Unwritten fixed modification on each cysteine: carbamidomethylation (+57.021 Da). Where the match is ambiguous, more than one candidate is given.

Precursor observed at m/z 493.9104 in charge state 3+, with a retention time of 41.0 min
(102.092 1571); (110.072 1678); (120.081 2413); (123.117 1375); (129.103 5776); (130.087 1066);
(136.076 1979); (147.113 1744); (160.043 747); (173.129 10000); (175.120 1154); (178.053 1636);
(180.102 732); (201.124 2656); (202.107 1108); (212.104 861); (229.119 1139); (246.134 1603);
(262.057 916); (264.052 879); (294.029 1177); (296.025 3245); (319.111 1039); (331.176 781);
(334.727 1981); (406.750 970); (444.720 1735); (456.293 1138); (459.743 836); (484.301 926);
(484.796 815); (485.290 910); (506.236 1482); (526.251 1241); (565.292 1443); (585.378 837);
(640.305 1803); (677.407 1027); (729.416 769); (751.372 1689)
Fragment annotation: 147.11 (y(1)+ +K); 751.37 (y(7)+); 444.72 (y(8)++ +H); 526.25 (y(9)++ +Y); 640.31 (y(11)++ +VE); 201.12 (b(2)+ +SI); 129.10 (y(1)-H2O+); 130.09 (y(1)-NH3+); 173.13 (a(2)+); 229.12 (int. VE); 110.07 (imm H); 120.08 (imm F); 136.08 (imm Y)
Call: SIVEYHFNTNGAK
Certainty: very likely
Modifications: none
Formula: C66H98N18O21
Monoisotopic mass: 1478.7154 Da
Error: -4.1 ppm
Matched intensity: 52%
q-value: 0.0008
Measured neutral mass: 1478.709 Da
Residues whose order the peaks leave open: S1-I2, V3-E4, F7-A12

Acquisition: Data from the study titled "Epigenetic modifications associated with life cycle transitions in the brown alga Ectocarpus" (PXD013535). Species of origin: Ectocarpus siliculosus. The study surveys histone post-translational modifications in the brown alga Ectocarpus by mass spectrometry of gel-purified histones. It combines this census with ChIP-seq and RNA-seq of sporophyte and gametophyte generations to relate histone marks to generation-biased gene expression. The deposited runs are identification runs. Sample conditions: strain: Ec32; material: histones from isolated nuclei; extract: acid-extracted histones, SDS-PAGE gel band, protease digest. Digestion was done with trypsin. The spectra come from Q Exactive HF-X, and fragmentation was by HCD.